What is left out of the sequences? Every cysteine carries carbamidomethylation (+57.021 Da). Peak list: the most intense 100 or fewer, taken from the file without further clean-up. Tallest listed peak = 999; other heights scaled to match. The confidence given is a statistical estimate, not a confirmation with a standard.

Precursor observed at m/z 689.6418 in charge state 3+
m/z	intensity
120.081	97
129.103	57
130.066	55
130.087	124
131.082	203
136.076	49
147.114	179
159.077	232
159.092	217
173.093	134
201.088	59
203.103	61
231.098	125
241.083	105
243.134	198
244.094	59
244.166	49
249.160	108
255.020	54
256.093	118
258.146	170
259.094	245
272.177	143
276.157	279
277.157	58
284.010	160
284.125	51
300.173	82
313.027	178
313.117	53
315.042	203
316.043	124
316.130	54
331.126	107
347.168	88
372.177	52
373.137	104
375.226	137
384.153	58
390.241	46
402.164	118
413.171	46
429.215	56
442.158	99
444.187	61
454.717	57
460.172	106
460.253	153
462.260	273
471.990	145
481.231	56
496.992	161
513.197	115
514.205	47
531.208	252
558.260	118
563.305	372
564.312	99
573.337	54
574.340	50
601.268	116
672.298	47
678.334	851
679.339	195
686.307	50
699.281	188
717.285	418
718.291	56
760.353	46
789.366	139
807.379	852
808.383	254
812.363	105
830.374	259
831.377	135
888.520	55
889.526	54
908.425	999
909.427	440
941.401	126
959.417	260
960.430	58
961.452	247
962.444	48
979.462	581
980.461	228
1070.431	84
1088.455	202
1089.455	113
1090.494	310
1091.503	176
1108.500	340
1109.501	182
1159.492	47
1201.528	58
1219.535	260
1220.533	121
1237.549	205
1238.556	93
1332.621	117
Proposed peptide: ASDGAEWLEEATEDTSVEK (very strong, 99%)
PTMs: none | Chemical formula: C86H131N21O38 | Mass error: +3.5 ppm | Backbone bonds with an ion: 16 of 18 | Source protein: Ubiquitin-associated domain-containing protein 1 (UBAC1, Q9BSL1) | Protein's organism: Homo sapiens
Ion assignments: y1-H2O+ at 129.103, y1-NH3+ at 130.087, a2+ at 131.082, y1+ at 147.114, b2+ at 159.077, Imm-W at 159.092, int AT at 173.093, int AE at 201.088, int TE-CO at 203.103, int TE at 231.098, int EE-H2O at 241.083, int LE at 243.134, int DGA at 244.094, b3-H2O+ at 256.093, y2-H2O+ at 258.146, int EE at 259.094, int WL-CO at 272.177, y2+ at 276.157, y2+ 13C at 277.157, int WL at 300.173, b4-H2O+ at 313.117, int EW at 316.130, b4+ at 331.126, int LEE at 372.177, int DGAE at 373.137, y3+ at 375.226, b5-H2O+ at 384.153, b5+ at 402.164, int EWL at 429.215, int GAEW at 444.187, y8++ at 454.717, y4+ at 462.260, y9-H2O++ at 481.231, b6-H2O+ at 513.197, b6-H2O+ 13C at 514.205, b6+ at 531.208, int EWLE at 558.260, y5+ at 563.305, y5+ 13C at 564.312, y6+ at 678.334, y6+ 13C at 679.339, b7-H2O+ at 699.281, b7+ at 717.285, b7+ 13C at 718.291, y13-NH3++ at 760.353, y7-H2O+ at 789.366, y7+ at 807.379, y7+ 13C at 808.383, b8-H2O+ at 812.363, b8+ at 830.374, b8+ 13C at 831.377, y8+ at 908.425, y8+ 13C at 909.427, b9-H2O+ at 941.401, b9+ at 959.417, y9-H2O+ at 961.452, y9+ at 979.462, y9+ 13C at 980.461, b10+ at 1088.455, b10+ 13C at 1089.455, y10-H2O+ at 1090.494, y10-H2O+ 13C at 1091.503, y10+ at 1108.500, y10+ 13C at 1109.501, b11+ at 1159.492, y11-H2O+ at 1219.535, y11-H2O+ 13C at 1220.533, y11+ at 1237.549, y11+ 13C at 1238.556, y12-H2O+ at 1332.621

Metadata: The sample material stems from Homo sapiens. Fragmented by HCD.